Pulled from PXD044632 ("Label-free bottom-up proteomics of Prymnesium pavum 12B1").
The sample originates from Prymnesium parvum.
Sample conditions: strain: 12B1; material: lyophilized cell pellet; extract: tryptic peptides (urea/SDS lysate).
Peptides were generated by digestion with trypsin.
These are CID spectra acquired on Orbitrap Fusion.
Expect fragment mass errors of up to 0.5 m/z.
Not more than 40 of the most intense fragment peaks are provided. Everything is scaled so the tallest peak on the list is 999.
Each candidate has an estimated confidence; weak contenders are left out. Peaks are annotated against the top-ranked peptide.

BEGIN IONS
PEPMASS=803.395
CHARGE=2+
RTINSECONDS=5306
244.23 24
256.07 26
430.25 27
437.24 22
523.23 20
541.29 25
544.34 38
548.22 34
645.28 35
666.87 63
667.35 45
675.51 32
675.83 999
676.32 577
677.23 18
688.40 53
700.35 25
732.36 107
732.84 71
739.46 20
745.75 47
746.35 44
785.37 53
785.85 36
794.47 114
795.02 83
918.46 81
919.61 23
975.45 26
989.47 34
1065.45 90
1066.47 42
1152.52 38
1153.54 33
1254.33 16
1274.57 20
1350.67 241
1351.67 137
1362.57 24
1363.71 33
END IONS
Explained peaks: 244.23 -> y2 | 256.07 -> b3 | 430.25 -> y3 | 437.24 -> b5-17 | 523.23 -> b6-18 | 541.29 -> b6 | 544.34 -> y4 | 645.28 -> y5 | 666.87 -> y12-18(2+) | 675.83 -> y12(2+) | 688.40 -> b7 | 732.36 -> y13(2+) | 794.47 -> precursor-18(2+) | 918.46 -> y8 | 919.61 -> y8 M+1 | 1065.45 -> y9 | 1066.47 -> y9 M+1 | 1152.52 -> y10 | 1153.54 -> y10 M+1 | 1350.67 -> y12 | 1351.67 -> y12 M+1 | 1362.57 -> b13
What it could be:
  AAIPTSFDSATNWPK [99%]
Modifications: none | Formula: C73H108N18O23 | Calculated monoisotopic mass: 1604.7835 Da | Explained intensity: 65% | Measured neutral mass: 1604.775 Da